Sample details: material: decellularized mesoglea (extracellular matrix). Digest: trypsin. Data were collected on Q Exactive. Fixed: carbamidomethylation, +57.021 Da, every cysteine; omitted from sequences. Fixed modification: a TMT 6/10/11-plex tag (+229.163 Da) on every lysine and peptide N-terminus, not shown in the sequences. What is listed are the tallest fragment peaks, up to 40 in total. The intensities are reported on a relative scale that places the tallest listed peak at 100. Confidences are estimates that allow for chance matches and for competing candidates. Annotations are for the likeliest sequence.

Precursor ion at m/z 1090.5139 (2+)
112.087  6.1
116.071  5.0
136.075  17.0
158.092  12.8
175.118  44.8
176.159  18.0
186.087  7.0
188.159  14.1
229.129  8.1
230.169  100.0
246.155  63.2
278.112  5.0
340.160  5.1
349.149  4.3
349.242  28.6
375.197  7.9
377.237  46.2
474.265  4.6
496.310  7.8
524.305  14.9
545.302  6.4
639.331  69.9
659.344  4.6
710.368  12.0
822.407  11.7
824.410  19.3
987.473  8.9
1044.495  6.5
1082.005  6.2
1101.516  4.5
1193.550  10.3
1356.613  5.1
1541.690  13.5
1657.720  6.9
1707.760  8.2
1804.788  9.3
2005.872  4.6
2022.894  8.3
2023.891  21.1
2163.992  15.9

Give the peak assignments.
y1: 175.118
y2: 246.155
y3: 375.197
y4: 474.265
y5: 545.302
y6: 659.344
y7: 822.407
y11: 1193.550
y12: 1356.613
y14: 1541.690
b1: 377.237
b2: 524.305
b3: 639.331
b4: 710.368
b5: 824.410
b6: 987.473
b7: 1044.495
b8: 1101.516
y1-NH3: 158.092
y2-NH3: 229.129
a1: 349.242
a2: 496.310
precursor-NH3(2+): 1082.005
internal AN: 186.087
internal NY: 278.112
internal ANY: 349.149
R-NH3 immonium: 112.087
Y immonium: 136.075
intact tag: 230.169

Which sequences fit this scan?
- FFDANYGGQEYNAVEAR	confident

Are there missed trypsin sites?
No site was missed.

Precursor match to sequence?
Calculated m/z 1090.5159 implies an error of -1.9 ppm.